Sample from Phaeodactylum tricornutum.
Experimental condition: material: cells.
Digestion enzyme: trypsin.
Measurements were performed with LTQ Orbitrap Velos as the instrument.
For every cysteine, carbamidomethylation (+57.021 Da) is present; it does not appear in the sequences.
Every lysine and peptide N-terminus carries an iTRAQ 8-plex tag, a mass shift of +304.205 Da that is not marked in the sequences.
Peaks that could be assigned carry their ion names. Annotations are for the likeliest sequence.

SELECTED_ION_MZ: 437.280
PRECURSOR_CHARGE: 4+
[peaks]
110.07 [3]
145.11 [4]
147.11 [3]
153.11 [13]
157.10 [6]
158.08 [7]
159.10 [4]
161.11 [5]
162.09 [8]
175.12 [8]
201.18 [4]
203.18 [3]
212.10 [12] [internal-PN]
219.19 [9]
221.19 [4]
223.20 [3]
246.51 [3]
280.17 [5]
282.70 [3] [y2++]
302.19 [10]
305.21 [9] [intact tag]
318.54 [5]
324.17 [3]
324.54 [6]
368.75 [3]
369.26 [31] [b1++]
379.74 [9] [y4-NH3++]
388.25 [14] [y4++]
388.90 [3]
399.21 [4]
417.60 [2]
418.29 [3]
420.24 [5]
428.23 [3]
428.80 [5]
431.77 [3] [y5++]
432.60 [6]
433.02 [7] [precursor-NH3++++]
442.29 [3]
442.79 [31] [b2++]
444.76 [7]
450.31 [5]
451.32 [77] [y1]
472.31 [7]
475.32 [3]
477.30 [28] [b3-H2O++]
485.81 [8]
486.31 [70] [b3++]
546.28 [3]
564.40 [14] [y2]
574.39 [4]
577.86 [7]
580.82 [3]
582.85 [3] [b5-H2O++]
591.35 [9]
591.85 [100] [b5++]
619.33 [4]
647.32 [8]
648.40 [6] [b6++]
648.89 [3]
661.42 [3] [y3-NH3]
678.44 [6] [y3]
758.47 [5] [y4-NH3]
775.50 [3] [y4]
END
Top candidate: KFSPNIK
Confidence: 99%
Not ruled out: none in contention
Modified residues: only the fixed ones
Molecular formula: C60[13C]21H136N19[15N]3O19
Explained intensity: 66%
Bond coverage: 6 of 6
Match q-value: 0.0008
Protein match: Heat shock protein 90 (PTTT1_LOCUS36965, A0A8J9SS28)
Protein positions: 458-464
Species: Phaeodactylum tricornutum
Order not shown by the fragments: none